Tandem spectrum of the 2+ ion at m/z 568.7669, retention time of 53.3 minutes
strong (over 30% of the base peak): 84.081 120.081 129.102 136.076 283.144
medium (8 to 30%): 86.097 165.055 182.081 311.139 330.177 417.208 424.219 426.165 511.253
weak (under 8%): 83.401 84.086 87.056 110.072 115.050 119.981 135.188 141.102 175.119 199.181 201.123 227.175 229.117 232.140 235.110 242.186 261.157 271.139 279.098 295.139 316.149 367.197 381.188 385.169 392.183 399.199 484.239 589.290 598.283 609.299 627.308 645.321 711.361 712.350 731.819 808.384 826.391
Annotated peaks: y1 (182.081), y2 (424.219), y3 (511.253), y4 (598.283), y5 (711.361), y6 (826.391), b2 (311.139), b3 (426.165), y6-H2O (808.384), a2 (283.144), internal LS (201.123), internal DL (229.117), internal YD (279.098), internal DLS (316.149), internal SK[GG] (330.177), internal YDL (392.183), internal SSK[GG]-H2O (399.199), internal SSK[GG] (417.208), L/I immonium (86.097), F immonium (120.081), Y immonium (136.076)
Proposed peptide: FYDLSSK[GG]Y
How sure: 99%
Other candidates: nothing close
Calculated monoisotopic mass: 1135.5186 Da
Intensity explained: 72%
From protein: 26S proteasome non-ATPase regulatory subunit 13 (Psmd13, Q9WVJ2)
Position in protein: 155-162
Organism: Mus musculus
Specificity: one end was not made by the enzyme

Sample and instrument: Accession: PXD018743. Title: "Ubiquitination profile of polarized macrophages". Sample from Mus musculus. Recorded for this sample: material: macrophages; treatment: vehicle (PBS); extract: K-ε-GG ubiquitin remnant peptide enrichment. Proteolysis: trypsin. Measured on Q Exactive (HCD).